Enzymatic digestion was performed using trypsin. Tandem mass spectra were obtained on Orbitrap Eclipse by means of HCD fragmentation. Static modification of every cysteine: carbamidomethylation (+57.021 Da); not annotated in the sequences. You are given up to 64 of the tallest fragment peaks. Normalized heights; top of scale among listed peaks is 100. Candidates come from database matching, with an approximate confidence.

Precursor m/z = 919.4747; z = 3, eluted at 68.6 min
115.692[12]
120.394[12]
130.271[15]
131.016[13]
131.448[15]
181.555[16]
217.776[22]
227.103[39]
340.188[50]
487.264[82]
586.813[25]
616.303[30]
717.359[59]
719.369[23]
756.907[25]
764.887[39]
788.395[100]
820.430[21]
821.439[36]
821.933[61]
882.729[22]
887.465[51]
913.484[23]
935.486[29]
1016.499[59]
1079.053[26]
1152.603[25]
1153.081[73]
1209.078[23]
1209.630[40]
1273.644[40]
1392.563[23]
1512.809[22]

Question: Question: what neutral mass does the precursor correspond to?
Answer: Computed: 2755.402 Da. Method: (m/z − 1.00728) × 3.

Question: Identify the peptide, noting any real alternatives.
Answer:
* LPELFETGRQLLDEVEVATEPAGSR (99%)

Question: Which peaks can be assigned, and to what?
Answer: 227.103: int(PE); 340.188: b(3); 487.264: y(5); 616.303: y(6); 717.359: y(7); 756.907: b(13)++; 788.395: y(8); 821.439: b(14)++; 887.465: b(8); 913.484: precursor-H2O+++; 935.486: b(16)++; 1016.499: y(10); 1079.053: y(20)++; 1273.644: y(23)++; 1512.809: b(13)

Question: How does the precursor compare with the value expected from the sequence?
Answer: Calculated m/z: 919.4749; error: -0.2 ppm.

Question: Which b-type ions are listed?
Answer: b3, b8, b13, b14 and b16.